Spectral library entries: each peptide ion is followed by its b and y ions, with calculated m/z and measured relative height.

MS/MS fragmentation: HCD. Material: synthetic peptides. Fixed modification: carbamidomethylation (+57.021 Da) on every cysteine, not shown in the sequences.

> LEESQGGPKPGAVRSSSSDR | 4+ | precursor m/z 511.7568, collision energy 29
175.119 5 y1
243.134 14 b2
372.177 1 b3
467.580 1 y14^3
486.587 5 y15^3
512.259 9 b10^2
529.273 6 y16^3
558.284 27 y17^3
559.781 12 y11^2
601.298 100 y18^3
623.829 1 y12^2
644.312 65 y19^3
672.355 7 y13^2
700.866 4 y14^2
729.376 13 y15^2
793.406 2 y16^2
836.922 2 y17^2
901.443 1 y18^2

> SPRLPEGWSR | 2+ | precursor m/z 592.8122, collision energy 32
175.119 48 y1
185.092 8 b2
262.151 7 y2
341.193 32 b3
366.177 4 y6^2
454.277 15 b4
462.240 6 b8^2
500.770 21 y8^2
505.252 54 y4
505.756 10 b9^2
549.296 18 y9^2
634.294 5 y5
680.373 42 b6
731.347 100 y6
737.394 20 b7
844.431 51 y7
923.473 25 b8
1010.505 17 b9

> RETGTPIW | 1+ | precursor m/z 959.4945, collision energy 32
286.151 37 b2
415.234 100 y3
444.220 29 b4
545.268 79 b5
755.405 98 b7

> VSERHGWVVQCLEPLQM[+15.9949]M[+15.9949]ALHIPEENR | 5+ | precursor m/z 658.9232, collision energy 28
175.119 5 y1
187.108 8 b2
289.162 11 y2
322.654 7 y5^2
393.540 10 b10^3
418.204 5 y3
426.709 11 b7^2
446.884 9 b11^3
447.725 2 y7^2
472.251 3 b4
476.243 34 b8^2
525.778 37 b9^2
547.247 2 y4
570.948 25 y14^3
589.807 78 b10^2
609.310 5 b5
613.303 5 y10^2
640.325 6 b16^3
644.300 100 y5
666.332 5 b6
669.822 70 b11^2
686.821 13 y11^2
726.364 21 b12^2
750.850 13 y12^2
757.384 20 y6
790.886 26 b13^2
807.392 10 y13^2
813.732 3 y20^3
839.412 3 b14^2
845.408 3 b21^3
852.411 8 b7
855.919 60 y14^2
894.443 17 y7
920.440 4 y15^2
951.480 15 b8
1007.527 5 y8
1050.548 15 b9
1078.564 3 y9
1178.607 4 b10

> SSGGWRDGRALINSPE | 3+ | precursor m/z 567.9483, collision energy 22
148.060 3 y1
175.071 2 b2
245.113 55 y2
332.145 8 y3
446.188 1 y4
572.286 2 b11^2
614.326 1 y11^2
628.828 6 b12^2
685.850 23 b13^2
707.365 1 y12^2
729.366 100 b14^2
735.876 1 y13^2
746.322 1 b7
764.387 5 y14^2
807.903 1 y15^2

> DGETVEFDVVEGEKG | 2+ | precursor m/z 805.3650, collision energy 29
173.056 22 b2
204.134 18 y2
302.098 41 b3
333.177 3 y3
390.198 30 y4
403.146 32 b4
502.214 7 b5
519.241 33 y5
618.309 28 y6
631.257 7 b6
717.378 16 y7
719.341 3 y13^2
832.405 28 y8
893.352 2 b8
979.473 55 y9
992.421 1 b9
1108.516 100 y10
1207.584 33 y11
1308.632 21 y12

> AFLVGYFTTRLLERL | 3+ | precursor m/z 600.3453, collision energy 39
132.102 6 y1
219.113 100 b2
288.203 15 y2
332.197 22 b3
417.246 5 y3
431.265 1 b4
450.785 2 y7^2
488.287 1 b5
501.309 5 y8^2
530.330 9 y4
574.843 7 y9^2
643.414 8 y5
656.375 10 y10^2
684.885 75 y11^2
734.420 95 y12^2
790.962 35 y13^2
864.496 1 y14^2
900.562 1 y7
1148.679 1 y9
1311.742 1 y10

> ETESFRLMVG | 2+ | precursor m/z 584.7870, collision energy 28
175.108 90 y2
231.098 29 b2
306.148 9 y3
432.217 8 b7^2
497.737 7 b8^2
547.271 73 b9^2
575.333 75 y5
722.402 62 y6
750.342 14 b6
809.434 100 y7
863.426 37 b7
938.476 73 y8
994.466 78 b8